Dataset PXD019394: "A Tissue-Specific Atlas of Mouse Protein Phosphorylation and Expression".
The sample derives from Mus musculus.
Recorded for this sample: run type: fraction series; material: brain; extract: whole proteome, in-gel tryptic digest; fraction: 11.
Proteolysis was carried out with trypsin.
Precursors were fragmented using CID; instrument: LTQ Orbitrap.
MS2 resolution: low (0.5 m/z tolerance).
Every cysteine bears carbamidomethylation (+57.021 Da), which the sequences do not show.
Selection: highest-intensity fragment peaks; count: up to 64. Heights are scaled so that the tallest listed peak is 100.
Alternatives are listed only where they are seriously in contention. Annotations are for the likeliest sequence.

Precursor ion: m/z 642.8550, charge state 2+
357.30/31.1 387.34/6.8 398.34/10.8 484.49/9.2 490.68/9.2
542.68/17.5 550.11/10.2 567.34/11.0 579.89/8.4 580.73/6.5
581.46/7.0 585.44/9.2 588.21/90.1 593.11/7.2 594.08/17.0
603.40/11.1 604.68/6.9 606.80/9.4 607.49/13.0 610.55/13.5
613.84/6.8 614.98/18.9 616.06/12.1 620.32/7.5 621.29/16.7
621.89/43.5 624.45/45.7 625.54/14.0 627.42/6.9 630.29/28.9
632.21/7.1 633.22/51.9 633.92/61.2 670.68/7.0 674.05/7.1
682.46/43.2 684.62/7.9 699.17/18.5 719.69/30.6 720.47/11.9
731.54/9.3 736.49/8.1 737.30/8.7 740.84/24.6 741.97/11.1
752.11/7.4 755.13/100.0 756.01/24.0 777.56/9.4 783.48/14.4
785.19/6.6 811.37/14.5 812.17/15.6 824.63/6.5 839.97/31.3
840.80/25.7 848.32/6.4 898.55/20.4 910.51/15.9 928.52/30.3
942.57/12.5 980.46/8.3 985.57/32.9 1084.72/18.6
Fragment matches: 357.30 = y3 +PIK, 585.44 = y5 +EV, 682.46 = y6 +P, 783.48 = y7 +T, 898.55 = y8 +D, 985.57 = y9 +S, 1084.72 = y10 +V, 387.34 = b4, 603.40 = b6 +DT, 928.52 = b9 +PEV, 811.37 = b8-H2O, 910.51 = b9-H2O, 633.92 = precursor-H2O++
Top hit: ISVSDTPEVPIK
How sure: very strong
Lower-ranked matches: none in contention
Mods: none
Monoisotopic mass: 1283.6973 Da
Intensity explained: 25%
Bonds covered: 7 of 11
Protein: Dual specificity protein phosphatase 15 (Dusp15, Q8R4V2)
Precursor neutral mass: 1283.695 Da
Order taken from the database: I1-S2, E8-V9, P10-K12